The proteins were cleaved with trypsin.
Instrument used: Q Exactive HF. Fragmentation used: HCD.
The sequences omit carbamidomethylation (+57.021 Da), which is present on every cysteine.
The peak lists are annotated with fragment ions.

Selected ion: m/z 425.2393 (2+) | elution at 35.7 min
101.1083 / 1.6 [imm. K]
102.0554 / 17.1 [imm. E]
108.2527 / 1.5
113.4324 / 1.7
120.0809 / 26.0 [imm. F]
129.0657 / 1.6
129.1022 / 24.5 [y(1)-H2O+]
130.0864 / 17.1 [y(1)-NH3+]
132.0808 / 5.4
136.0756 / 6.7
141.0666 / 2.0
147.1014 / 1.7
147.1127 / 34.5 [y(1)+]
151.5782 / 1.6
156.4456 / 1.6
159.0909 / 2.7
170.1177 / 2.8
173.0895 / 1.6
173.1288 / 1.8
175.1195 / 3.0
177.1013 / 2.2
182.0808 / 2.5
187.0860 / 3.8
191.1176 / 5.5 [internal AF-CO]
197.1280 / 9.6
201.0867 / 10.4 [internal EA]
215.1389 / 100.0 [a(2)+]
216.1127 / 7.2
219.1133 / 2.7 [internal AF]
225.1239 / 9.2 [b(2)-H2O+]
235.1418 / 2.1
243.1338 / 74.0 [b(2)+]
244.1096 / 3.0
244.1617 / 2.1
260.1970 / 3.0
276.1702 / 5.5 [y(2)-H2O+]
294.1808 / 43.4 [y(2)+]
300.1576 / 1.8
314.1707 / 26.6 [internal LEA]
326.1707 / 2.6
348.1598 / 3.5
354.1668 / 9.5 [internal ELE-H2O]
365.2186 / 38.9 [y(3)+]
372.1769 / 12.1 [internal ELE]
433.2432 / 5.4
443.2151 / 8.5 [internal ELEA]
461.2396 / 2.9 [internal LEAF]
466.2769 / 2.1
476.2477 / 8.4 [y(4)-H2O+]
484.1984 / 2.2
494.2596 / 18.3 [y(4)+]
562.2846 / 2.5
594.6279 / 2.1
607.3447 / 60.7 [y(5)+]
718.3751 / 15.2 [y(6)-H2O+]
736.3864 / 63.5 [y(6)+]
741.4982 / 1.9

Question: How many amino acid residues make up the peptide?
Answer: Residues: 7.

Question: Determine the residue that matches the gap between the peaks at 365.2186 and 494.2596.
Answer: The gap equals 129.0410 and corresponds to glutamate (E), which has a residue mass of 129.0426.

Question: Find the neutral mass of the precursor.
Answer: It is 848.464 Da, since (m/z − 1.00728) × 2 gives that value.

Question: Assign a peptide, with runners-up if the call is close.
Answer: IELEAFK, 0.99

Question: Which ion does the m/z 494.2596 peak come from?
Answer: The peak at m/z 494.2596 is y(4)+: the last 4 residues (EAFK), charge 1+.

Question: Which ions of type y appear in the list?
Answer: y1, y2, y3, y4, y5 and y6.

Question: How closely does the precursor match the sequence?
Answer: The calculated m/z is 425.2395, so the error is -0.4 ppm.

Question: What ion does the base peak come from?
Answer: You are looking at a(2)+ at m/z 215.1389, which corresponds to the first 2 residues (IE), charge 1+, minus CO.